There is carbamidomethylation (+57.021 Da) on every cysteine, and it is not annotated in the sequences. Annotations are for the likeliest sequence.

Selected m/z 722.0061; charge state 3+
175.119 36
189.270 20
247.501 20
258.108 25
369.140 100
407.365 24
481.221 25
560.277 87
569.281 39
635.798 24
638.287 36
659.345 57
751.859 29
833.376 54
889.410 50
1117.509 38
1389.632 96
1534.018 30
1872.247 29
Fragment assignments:
175.119 → y1
569.281 → y4
1117.509 → y9
638.287 → y11(2+)
1389.632 → y12
751.859 → y13(2+)
833.376 → y14(2+)
258.108 → b2
369.140 → b3-NH3
ID: QEQLYLNSAGAEQYHEQR, 90%
Mods: none; Elemental formula: C92H138N28O33; Explained intensity: 55%; Cleavages seen: 8 of 17; Precursor neutral mass: 2162.996 Da; Stretches of unproven order: Q1-E2, Q3-L4, S8-A9, G10-Y14, H15-Q17

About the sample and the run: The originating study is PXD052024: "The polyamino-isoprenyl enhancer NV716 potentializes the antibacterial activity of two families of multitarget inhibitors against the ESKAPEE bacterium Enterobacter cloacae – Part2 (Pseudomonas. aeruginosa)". Organism: Pseudomonas aeruginosa BWHPSA046. Sample conditions: strain: PAO1; material: total cell lysate; extract: streptavidin enrichment of desthiobiotin-clicked proteins. Proteins were proteolysed with trypsin. Spectra were acquired on Q Exactive Plus. These are deconvoluted peaks, so an ion of higher charge, the precursor included, can appear at its 1+ m/z.